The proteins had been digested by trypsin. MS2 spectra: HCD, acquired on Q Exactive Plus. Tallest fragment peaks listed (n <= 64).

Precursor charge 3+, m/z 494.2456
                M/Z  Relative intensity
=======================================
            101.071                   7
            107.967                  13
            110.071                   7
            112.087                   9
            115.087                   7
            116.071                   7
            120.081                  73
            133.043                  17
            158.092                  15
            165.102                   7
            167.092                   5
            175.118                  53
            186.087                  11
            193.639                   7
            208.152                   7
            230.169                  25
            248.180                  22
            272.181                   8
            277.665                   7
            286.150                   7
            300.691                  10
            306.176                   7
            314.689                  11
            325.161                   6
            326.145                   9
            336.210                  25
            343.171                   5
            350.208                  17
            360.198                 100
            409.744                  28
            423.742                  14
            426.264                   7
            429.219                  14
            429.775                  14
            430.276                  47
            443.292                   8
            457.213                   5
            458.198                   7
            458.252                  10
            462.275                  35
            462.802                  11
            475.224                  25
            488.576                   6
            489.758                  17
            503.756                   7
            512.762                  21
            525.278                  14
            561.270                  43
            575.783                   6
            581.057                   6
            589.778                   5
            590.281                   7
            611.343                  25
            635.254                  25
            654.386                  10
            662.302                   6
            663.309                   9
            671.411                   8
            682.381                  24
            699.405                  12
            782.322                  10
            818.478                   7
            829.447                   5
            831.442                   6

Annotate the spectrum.
175.118 [y(1) +R]; 360.198 [y(3) +GQ]; 475.224 [y(4) +N[Deamidated]]; 635.254 [y(5) +C[Carbamidomethyl]]; 782.322 [y(6) +F]; 193.639 [b(1)(2+) +[TMT6plex]-R]; 443.292 [b(2) +G]; 314.689 [b(4)(2+) +QG]; 699.405 [b(5) +A]; 350.208 [b(5)(2+)]; 423.742 [b(6)(2+) +F]; 503.756 [b(7)(2+) +C[Carbamidomethyl]]; 561.270 [b(8)(2+) +N[Deamidated]]; 589.778 [b(9)(2+) +G]; 158.092 [y(1)-NH3]; 286.150 [y(2)-NH3]; 343.171 [y(3)-NH3]; 457.213 [y(4)-H2O]; 458.198 [y(4)-NH3]; 426.264 [b(2)-NH3]; 277.665 [b(3)-NH3(2+)]; 611.343 [b(4)-NH3]; 306.176 [b(4)-NH3(2+)]; 682.381 [b(5)-NH3]; 829.447 [b(6)-NH3]; 671.411 [a(5)]; 488.576 [precursor-NH3(3+)]; 186.087 [internal GQ]; 101.071 [Q immonium]; 112.087 [R-NH3 immonium]; 120.081 [F immonium]; 133.043 [C(cam) immonium]; 230.169 [intact tag]; 590.281 [b(9)(2+) isotope]

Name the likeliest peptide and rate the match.
[TMT6plex]-RGQGAFC[Carbamidomethyl]N[Deamidated]GQR
Conf.: 99%
Alternative assignments: none

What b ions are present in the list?
b1, b2, b4, b5, b6, b7, b8 and b9.

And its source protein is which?
Inositol monophosphatase 2 (Impa2, Q91UZ5), residues 148 to 158.